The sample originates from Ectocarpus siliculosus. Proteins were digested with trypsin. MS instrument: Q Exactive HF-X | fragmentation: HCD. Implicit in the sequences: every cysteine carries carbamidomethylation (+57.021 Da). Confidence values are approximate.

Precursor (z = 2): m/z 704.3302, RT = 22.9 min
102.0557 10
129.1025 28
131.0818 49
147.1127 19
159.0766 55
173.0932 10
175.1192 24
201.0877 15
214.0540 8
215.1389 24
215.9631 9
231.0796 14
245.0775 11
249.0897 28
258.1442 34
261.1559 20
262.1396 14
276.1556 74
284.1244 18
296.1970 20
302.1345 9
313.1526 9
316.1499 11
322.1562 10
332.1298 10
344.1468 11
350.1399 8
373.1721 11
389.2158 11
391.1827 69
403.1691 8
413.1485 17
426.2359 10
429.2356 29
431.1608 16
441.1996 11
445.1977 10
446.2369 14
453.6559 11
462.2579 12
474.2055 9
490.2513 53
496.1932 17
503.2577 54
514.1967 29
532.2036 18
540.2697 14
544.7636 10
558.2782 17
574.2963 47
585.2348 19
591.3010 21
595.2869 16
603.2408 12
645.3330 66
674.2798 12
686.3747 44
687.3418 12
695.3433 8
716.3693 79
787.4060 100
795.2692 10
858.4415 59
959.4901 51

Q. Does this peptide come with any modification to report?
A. Yes, the peptide has oxidation on M4.

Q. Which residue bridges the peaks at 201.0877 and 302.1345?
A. The two peaks differ by 101.0468; this matches threonine (T), residue mass 101.0477.

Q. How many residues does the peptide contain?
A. It has 17 residues.

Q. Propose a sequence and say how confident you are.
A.
  EATM(+15.99)TAAAAAGGGAGGK | secure

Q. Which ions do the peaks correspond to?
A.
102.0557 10 a1
129.1025 28 y1-H2O
131.0818 49 ?
147.1127 19 y1
159.0766 55 ?
173.0932 10 a2
175.1192 24 ?
201.0877 15 b2
214.0540 8 ?
215.1389 24 ?
215.9631 9 ?
231.0796 14 internal-TM(+15.99)-H2O
245.0775 11 ?
249.0897 28 internal-TM(+15.99)
258.1442 34 ?
261.1559 20 y3
262.1396 14 ?
276.1556 74 ?
284.1244 18 b3-H2O
296.1970 20 ?
302.1345 9 b3
313.1526 9 ?
316.1499 11 ?
322.1562 10 ?
332.1298 10 internal-TM(+15.99)T-H2O
344.1468 11 ?
350.1399 8 internal-TM(+15.99)T
373.1721 11 ?
389.2158 11 y5
391.1827 69 ?
403.1691 8 ?
413.1485 17 ?
426.2359 10 ?
429.2356 29 ?
431.1608 16 b4-H2O
441.1996 11 ?
445.1977 10 ?
446.2369 14 y6
453.6559 11 ?
462.2579 12 ?
474.2055 9 ?
490.2513 53 ?
496.1932 17 ?
503.2577 54 y7
514.1967 29 ?
532.2036 18 b5-H2O
540.2697 14 ?
544.7636 10 y14-H2O^2+
558.2782 17 ?
574.2963 47 y8
585.2348 19 ?
591.3010 21 ?
595.2869 16 y15-H2O^2+
603.2408 12 b6-H2O
645.3330 66 y9
674.2798 12 b7-H2O
686.3747 44 ?
687.3418 12 ?
695.3433 8 ?
716.3693 79 y10
787.4060 100 y11
795.2692 10 ?
858.4415 59 y12
959.4901 51 y13

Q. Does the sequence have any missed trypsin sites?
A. The peptide contains none.

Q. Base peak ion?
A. It is y11 at m/z 787.4060: the last 11 residues (AAAAGGGAGGK), charge 1+.